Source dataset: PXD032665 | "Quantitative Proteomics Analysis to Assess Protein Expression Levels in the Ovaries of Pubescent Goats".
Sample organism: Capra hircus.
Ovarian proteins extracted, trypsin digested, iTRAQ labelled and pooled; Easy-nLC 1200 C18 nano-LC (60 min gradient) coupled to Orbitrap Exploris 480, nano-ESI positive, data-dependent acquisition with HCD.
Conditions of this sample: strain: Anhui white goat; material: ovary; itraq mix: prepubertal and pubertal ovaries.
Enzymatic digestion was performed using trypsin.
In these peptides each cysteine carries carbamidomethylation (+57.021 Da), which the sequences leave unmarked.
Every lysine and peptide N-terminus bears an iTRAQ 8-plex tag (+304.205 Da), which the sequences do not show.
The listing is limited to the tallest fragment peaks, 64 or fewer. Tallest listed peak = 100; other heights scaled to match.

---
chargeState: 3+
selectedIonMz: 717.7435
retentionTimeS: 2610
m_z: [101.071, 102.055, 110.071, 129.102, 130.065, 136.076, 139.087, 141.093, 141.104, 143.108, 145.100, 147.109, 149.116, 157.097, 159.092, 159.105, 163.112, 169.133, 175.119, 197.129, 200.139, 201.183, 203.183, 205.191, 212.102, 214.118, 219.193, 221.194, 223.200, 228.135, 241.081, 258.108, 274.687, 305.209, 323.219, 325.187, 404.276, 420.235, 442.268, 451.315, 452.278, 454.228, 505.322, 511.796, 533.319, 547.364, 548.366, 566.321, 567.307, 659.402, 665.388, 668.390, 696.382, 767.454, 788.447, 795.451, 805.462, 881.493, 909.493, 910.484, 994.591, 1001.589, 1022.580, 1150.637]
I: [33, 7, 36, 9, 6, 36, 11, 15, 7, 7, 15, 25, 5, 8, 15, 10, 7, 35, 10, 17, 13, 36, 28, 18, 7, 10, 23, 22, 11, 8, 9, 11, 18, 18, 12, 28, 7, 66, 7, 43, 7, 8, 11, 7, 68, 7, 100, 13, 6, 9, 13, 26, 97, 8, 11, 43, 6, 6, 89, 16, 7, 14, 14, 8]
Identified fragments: [(548.366, "y2"), (696.382, "b3"), (909.493, "b5"), (533.319, "b2"), (420.235, "b1"), (795.451, "b4"), (451.315, "y1"), (136.076, "immonium Y"), (169.133, "internal PV-CO"), (101.071, "immonium Q"), (325.187, "internal QPV"), (668.390, "a3"), (274.687, "y2++"), (305.209, "tag ion"), (197.129, "internal PV"), (1001.589, "y6"), (1022.580, "b6"), (200.139, "internal NI-CO"), (788.447, "y4-NH3"), (258.108, "internal QE"), (505.322, "a2"), (214.118, "internal VN"), (659.402, "y3-H2O"), (228.135, "internal NI"), (1150.637, "b7"), (454.228, "internal PVQE"), (767.454, "a4"), (102.055, "immonium E"), (881.493, "a5"), (805.462, "y4")]
Best match: DLYVNIQPVQEPK
Reliability: 0.99
Also possible: none in contention
Molecular formula: C84[13C]14H159N23[15N]2O28
Matched intensity: 66%
Bonds covered: 10 of 12